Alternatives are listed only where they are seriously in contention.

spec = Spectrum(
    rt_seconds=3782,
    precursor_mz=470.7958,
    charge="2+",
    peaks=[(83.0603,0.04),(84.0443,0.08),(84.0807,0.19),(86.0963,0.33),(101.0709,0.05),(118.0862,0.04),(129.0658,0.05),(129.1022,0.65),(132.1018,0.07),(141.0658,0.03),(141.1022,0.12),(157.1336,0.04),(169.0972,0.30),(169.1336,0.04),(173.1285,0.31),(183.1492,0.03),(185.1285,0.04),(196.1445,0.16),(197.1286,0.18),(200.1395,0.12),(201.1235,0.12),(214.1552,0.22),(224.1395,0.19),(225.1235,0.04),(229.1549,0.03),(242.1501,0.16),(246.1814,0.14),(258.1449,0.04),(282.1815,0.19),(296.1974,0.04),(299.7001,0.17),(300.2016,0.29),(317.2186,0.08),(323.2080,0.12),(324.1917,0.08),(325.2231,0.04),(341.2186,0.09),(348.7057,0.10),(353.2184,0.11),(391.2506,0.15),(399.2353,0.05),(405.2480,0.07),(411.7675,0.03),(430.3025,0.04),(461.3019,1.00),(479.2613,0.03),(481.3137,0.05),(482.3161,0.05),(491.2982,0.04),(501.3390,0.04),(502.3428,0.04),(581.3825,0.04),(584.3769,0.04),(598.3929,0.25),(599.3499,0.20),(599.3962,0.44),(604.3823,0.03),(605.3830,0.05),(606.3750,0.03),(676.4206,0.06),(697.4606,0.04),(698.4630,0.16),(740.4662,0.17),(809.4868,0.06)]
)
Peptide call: SLGVKNPLL 99%
PTMs: none | Theoretical neutral mass: 939.5753 Da | Share of listed intensity explained: 21% | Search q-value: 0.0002 | Taxon: Homo sapiens
Labelled peaks:
* 132.1018 = y1+
* 584.3769 = y5+
* 740.4662 = y7+
* 201.1235 = b2+
* 258.1449 = b3+
* 599.3499 = b6+
* 348.7057 = b7++
* 809.4868 = b8+
* 405.2480 = b8++
* 173.1285 = a2+
* 84.0807 = imm(K-NH3)
* 86.0963 = imm(L/I)
Further peaks fit a co-eluting peptide: QLVPALAKV [z=2] - y1+ 118.0862, b2+ 242.1501, y2+ 246.1814, y3+ 317.2186, b3+ 341.2186, y4+ 430.3025, y5+ 501.3390, y6+ 598.3929, y7+ 697.4606

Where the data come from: The sample comes from Homo sapiens. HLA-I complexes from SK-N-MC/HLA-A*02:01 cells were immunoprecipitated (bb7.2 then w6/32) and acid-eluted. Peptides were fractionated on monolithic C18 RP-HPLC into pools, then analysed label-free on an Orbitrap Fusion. The sample: run type: fraction series; strain: SK-N-MC expressing HLA-A*02:01; material: cells; health: Ewing sarcoma; treatment: interferon gamma; dose: 100 IU/mL; time: 24 h; extract: HLA class I peptides (bb7.2 immunoprecipitation); fraction: 2. Protease treatment was omitted before the peptides were measured. Acquired on Orbitrap Fusion with HCD.